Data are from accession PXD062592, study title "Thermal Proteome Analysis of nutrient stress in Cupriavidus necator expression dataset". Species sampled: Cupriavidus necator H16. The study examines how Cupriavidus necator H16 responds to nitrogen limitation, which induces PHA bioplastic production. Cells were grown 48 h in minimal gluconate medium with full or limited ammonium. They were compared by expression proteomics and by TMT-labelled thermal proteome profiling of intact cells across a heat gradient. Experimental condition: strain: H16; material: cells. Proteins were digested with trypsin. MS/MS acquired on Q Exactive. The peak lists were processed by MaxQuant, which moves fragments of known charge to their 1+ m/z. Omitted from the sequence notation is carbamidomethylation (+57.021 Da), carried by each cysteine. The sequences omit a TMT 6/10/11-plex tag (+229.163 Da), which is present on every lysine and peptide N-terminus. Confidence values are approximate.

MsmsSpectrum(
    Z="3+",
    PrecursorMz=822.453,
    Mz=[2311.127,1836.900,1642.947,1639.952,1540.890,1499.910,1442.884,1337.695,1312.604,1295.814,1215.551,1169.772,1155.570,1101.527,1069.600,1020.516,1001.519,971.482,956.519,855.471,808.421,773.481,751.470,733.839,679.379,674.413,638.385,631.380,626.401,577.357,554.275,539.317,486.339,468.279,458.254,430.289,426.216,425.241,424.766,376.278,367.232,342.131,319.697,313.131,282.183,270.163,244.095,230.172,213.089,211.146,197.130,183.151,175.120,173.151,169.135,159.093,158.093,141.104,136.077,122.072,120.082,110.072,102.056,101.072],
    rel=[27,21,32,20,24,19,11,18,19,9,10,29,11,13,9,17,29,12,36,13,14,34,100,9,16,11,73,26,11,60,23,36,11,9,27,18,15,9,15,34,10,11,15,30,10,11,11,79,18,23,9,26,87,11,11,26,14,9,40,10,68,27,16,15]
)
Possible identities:
1. HTAVIPIAGDQITNDIAM(+15.99)ALR [90%]
Chemical formula: C104[13C]4H182N29[15N]O33S; Monoisotopic mass: 2464.3311 Da; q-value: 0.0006; From protein: Cell division protein FtsA (ftsA, Q0K6M8); Protein positions: 227-247; Taxon: Cupriavidus necator; Observed mass: 2464.337 Da; Order taken from the database: I7-I12, T13-L20
Explained peaks:
m/z 751.470: b5
m/z 175.120: y1
m/z 230.172: cleaved tag
m/z 638.385: b4
m/z 956.519: y9-CH4SO
m/z 539.317: b3
m/z 110.072: immonium H
m/z 1020.516: y9
m/z 101.072: immonium Q
m/z 319.697: b4++
m/z 424.766: b6++
m/z 158.093: y1-NH3
m/z 855.471: y8-CH4SO
m/z 270.163: b3++
m/z 244.095: internal AGD
m/z 626.401: y6-CH4SO
m/z 282.183: internal PIA
m/z 367.232: b1
m/z 468.279: b2
m/z 1069.600: y10-CH4SO